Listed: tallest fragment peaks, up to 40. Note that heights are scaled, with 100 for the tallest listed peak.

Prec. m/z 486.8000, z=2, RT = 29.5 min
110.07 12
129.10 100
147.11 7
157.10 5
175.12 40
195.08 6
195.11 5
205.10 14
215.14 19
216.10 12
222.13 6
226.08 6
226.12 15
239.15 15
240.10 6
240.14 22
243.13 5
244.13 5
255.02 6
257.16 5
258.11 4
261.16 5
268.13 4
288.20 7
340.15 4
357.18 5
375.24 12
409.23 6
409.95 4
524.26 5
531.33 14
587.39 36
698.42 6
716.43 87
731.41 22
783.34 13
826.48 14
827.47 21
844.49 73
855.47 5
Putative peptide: KQEVLSLR
Confidence: 90%
Mods: none
Calculated monoisotopic mass: 971.5764 Da
Error: +9.3 ppm
Matched intensity: 54%
Bonds covered: 6 of 7
Organism: Homo sapiens
Order not shown by the fragments: V4-L5
Peak identities:
ion	m/z
y1	175.12
y2	288.20
y3	375.24
y5	587.39
y6	716.43
y7	844.49
b2	257.16
y6-H2O	698.42
y7-H2O	826.48
y7-NH3	827.47
b2-H2O	239.15
b2-NH3	240.14
internal QE-H2O	240.10
internal QE	258.11
internal QEV	357.18

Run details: The analysed material came from Homo sapiens. Dissociation method: HCD.